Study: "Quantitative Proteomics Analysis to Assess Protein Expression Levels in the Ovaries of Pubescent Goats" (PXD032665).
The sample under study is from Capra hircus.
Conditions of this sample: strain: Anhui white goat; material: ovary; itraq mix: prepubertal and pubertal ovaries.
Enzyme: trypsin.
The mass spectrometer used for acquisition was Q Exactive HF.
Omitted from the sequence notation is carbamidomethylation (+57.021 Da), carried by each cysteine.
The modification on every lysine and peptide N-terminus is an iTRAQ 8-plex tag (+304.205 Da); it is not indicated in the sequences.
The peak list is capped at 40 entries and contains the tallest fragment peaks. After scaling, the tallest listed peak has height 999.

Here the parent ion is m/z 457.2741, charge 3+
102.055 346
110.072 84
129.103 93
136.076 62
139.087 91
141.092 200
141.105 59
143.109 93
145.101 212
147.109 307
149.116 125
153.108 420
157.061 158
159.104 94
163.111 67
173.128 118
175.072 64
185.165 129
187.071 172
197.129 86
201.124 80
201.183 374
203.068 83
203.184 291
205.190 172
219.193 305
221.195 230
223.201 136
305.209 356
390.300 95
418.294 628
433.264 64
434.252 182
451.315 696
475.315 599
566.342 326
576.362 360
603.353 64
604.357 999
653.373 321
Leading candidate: LGELSDK
Reliability: firm
Other contenders: -
Modifications: only the fixed ones
Calculated mass: 1368.8074 Da
Backbone bonds with an ion: 6 of 6
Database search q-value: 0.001
Observed mass: 1368.800 Da
Order taken from the database: none
Identified fragments: Imm-E = 102.055, int(LS-28) = 173.128, int(GE) = 187.071, int(LS) = 201.124, intact tag = 305.209, a1 = 390.300, b1 = 418.294, y1 = 451.315, b2 = 475.315, y2 = 566.342, a3 = 576.362, b3 = 604.357, y3 = 653.373